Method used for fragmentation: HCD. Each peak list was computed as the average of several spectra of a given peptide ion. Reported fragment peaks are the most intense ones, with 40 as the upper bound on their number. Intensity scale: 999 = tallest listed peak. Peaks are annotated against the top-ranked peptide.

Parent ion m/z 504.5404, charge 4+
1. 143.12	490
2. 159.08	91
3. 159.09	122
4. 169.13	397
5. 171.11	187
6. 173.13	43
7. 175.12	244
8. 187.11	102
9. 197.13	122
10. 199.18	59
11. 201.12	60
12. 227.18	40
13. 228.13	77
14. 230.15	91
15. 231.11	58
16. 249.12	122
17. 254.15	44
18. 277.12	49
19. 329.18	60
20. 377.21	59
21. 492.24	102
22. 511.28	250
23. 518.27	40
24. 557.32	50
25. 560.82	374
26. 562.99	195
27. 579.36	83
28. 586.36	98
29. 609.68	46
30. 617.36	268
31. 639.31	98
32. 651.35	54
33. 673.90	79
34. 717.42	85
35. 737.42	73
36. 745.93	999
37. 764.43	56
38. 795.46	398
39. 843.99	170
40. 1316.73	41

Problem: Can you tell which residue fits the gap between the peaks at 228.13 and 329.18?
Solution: The difference is 101.05, which corresponds to threonine (T), residue mass 101.05.

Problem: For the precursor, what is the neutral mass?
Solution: 2014.132 Da, obtained as 4 × (m/z − 1.00728).

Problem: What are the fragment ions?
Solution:
143.12: a2
159.08: internal GT
169.13: internal PV-CO
171.11: b2
173.13: internal SL-CO
175.12: y1
197.13: internal PV
199.18: internal LL-CO
201.12: internal SL
227.18: internal LL
228.13: b3
254.15: internal PVG
329.18: b4
511.28: y8²⁺
560.82: y9²⁺
562.99: y15³⁺
579.36: y4
617.36: y10²⁺
651.35: b8-H2O
673.90: y11²⁺
717.42: y12²⁺
737.42: y13-NH3²⁺
745.93: y13²⁺
764.43: b9-H2O
795.46: y14²⁺
843.99: y15²⁺

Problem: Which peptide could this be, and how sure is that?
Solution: GLGTPVGSLLVGNRDYIKR, 0.99

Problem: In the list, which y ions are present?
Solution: y1, y4, y8, y9, y10, y11, y12, y13, y14 and y15.